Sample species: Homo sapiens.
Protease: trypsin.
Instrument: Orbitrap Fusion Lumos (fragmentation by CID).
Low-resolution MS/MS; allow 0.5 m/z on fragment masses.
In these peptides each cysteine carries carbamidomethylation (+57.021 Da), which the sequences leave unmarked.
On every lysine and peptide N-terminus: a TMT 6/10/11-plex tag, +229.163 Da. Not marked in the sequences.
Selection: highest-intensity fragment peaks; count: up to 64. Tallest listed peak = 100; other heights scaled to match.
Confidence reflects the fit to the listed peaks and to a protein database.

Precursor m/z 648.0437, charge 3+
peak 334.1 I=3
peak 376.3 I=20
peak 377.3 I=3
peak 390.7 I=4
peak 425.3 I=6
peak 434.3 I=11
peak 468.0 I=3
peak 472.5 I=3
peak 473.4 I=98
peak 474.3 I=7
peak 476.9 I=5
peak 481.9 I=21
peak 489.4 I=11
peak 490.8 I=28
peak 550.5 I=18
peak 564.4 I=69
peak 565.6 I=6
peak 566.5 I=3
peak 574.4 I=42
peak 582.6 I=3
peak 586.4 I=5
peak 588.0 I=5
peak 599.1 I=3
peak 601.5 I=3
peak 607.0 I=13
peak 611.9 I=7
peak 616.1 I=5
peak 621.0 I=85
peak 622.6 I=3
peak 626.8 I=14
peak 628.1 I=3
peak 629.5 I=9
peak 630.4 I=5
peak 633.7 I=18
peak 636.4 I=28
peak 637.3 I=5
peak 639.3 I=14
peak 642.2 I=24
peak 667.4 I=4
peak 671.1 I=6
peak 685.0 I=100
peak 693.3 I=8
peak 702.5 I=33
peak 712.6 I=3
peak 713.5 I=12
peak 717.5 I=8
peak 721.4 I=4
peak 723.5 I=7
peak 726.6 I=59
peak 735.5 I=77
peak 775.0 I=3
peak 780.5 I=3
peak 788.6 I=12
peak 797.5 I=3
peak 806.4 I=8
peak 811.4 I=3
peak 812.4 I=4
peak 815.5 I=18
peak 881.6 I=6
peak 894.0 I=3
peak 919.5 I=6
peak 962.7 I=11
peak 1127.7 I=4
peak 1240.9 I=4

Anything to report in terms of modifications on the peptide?
None to report.

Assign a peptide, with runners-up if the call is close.
  DLQHGSLFLQTPK (prob. 0.99)

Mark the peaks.
y1 +K = 376.3, y2 +P = 473.4, y3 +T = 574.4, y4 +Q = 702.5, y5 +L = 815.5, y6 +F = 962.7, b3 +DLQ = 586.4, b4 +H = 723.5, b5 +G = 780.5, b6++ +S = 434.3, b7++ +L = 490.8, b8 +F = 1127.7, b8++ = 564.4, b9++ +L = 621.0, b10++ +Q = 685.0, b11++ +T = 735.5, y5-H2O = 797.5, b9-H2O++ = 611.9, b11-H2O++ = 726.6, b12-H2O++ = 775.0, y6++ or b7-H2O++ = 481.9, parent-H2O+++ = 642.2, y1 13C = 377.3, y2 13C = 474.3

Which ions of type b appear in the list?
b3, b4, b5, b6, b7, b8, b9, b10 and b11.

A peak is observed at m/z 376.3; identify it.
m/z 376.3: y1, the last residue (K), charge 1+.